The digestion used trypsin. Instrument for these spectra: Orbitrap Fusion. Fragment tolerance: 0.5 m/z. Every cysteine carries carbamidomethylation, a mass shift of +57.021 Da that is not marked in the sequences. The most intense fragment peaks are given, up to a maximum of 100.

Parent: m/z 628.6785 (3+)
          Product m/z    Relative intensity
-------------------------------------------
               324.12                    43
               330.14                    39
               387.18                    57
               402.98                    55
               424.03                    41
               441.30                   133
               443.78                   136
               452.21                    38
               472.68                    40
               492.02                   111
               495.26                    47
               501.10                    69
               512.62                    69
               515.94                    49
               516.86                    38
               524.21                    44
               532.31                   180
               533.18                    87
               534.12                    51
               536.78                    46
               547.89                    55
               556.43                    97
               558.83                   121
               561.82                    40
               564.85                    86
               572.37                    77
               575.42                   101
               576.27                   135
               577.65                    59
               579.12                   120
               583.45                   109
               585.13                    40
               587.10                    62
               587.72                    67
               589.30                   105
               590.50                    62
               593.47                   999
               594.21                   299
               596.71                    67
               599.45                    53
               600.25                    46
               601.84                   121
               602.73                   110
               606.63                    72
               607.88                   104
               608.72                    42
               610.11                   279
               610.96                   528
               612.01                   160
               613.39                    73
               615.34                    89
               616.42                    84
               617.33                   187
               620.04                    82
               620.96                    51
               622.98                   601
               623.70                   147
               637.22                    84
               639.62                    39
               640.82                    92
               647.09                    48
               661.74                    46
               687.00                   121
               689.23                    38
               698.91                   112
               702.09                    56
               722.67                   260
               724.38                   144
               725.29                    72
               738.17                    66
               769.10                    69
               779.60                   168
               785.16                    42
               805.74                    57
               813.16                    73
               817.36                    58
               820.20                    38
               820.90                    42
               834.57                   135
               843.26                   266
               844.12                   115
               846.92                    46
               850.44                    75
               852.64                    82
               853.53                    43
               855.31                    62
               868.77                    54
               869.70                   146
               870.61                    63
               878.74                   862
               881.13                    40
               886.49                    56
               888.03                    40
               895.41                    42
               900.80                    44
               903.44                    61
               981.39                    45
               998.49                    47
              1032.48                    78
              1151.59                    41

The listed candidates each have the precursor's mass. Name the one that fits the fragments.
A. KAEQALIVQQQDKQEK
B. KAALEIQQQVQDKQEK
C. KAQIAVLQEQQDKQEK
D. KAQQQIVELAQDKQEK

(C)
Tally of matched b and y ions: 11 for A, 7 for B, 19 for C and 9 for D.

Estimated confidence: 99%
What each peak is:
441.30 → b4
532.31 → y4
593.47 → b6-18
622.98 → parent-18^3+
637.22 → y10^2+
687.00 → y11^2+
722.67 → y12^2+
724.38 → b7
725.29 → b7 iso1
843.26 → y14^2+
852.64 → b8
853.53 → b8 iso1
869.70 → b15^2+ or y15-18^2+
878.74 → y15^2+
903.44 → y7
981.39 → b9
1032.48 → y8